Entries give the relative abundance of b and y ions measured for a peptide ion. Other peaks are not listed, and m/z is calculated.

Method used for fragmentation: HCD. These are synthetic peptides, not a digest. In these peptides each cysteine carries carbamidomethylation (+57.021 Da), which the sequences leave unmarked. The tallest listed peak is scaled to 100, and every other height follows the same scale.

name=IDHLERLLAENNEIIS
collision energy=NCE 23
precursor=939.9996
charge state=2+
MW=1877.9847
m/z 219.134, Int. 3 = y(2)
m/z 332.218, Int. 1 = y(3)
m/z 366.177, Int. 2 = b(3)
m/z 479.261, Int. 2 = b(4)
m/z 608.304, Int. 1 = b(5)
m/z 652.852, Int. 1 = b(11)^2+
m/z 689.346, Int. 2 = y(6)
m/z 709.873, Int. 6 = b(12)^2+
m/z 764.405, Int. 2 = b(6)
m/z 774.394, Int. 86 = b(13)^2+
m/z 818.389, Int. 3 = y(7)
m/z 825.944, Int. 4 = y(14)^2+
m/z 830.936, Int. 100 = b(14)^2+
m/z 877.489, Int. 2 = b(7)
m/z 887.478, Int. 60 = b(15)^2+
m/z 889.426, Int. 4 = y(8)
m/z 990.573, Int. 14 = b(8)
m/z 1061.610, Int. 7 = b(9)
m/z 1190.653, Int. 6 = b(10)
m/z 1304.696, Int. 2 = b(11)
m/z 1547.781, Int. 2 = b(13)
m/z 1660.865, Int. 1 = b(14)

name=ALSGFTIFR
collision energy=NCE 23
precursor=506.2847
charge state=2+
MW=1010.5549
m/z 175.119, Int. 2 = y(1)
m/z 185.128, Int. 35 = b(2)
m/z 272.160, Int. 7 = b(3)
m/z 322.187, Int. 4 = y(2)
m/z 329.182, Int. 1 = b(4)
m/z 342.197, Int. 2 = y(5)^2+
m/z 414.224, Int. 8 = y(7)^2+
m/z 435.271, Int. 4 = y(3)
m/z 470.766, Int. 5 = y(8)^2+
m/z 476.250, Int. 3 = b(5)
m/z 536.319, Int. 15 = y(4)
m/z 683.388, Int. 8 = y(5)
m/z 740.409, Int. 19 = y(6)
m/z 827.441, Int. 100 = y(7)

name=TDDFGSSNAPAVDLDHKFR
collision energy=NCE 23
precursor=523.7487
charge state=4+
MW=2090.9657
m/z 217.082, Int. 5 = b(2)
m/z 294.174, Int. 3 = y(4)^2+
m/z 332.109, Int. 3 = b(3)
m/z 399.884, Int. 34 = y(10)^3+
m/z 423.563, Int. 3 = y(11)^3+
m/z 465.743, Int. 1 = y(7)^2+
m/z 479.177, Int. 2 = b(4)
m/z 515.277, Int. 5 = y(8)^2+
m/z 536.199, Int. 2 = b(5)
m/z 550.796, Int. 11 = y(9)^2+
m/z 587.341, Int. 2 = y(4)
m/z 599.322, Int. 100 = y(10)^2+
m/z 623.231, Int. 3 = b(6)
m/z 634.841, Int. 8 = y(11)^2+
m/z 691.862, Int. 4 = y(12)^2+
m/z 710.263, Int. 2 = b(7)
m/z 735.378, Int. 2 = y(13)^2+
m/z 807.405, Int. 2 = y(15)^2+
m/z 824.306, Int. 9 = b(8)
m/z 895.343, Int. 3 = b(9)
m/z 930.479, Int. 1 = y(7)

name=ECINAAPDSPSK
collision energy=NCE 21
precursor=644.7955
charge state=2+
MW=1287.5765
m/z 290.081, Int. 22 = b(2)
m/z 331.198, Int. 9 = y(3)
m/z 403.165, Int. 9 = b(3)
m/z 418.230, Int. 6 = y(4)
m/z 443.717, Int. 1 = y(9)^2+
m/z 500.259, Int. 4 = y(10)^2+
m/z 517.208, Int. 3 = b(4)
m/z 533.257, Int. 2 = y(5)
m/z 580.274, Int. 4 = y(11)^2+
m/z 588.245, Int. 9 = b(5)
m/z 630.309, Int. 100 = y(6)
m/z 659.282, Int. 11 = b(6)
m/z 701.346, Int. 43 = y(7)
m/z 772.384, Int. 17 = y(8)
m/z 886.427, Int. 30 = y(9)
m/z 999.511, Int. 14 = y(10)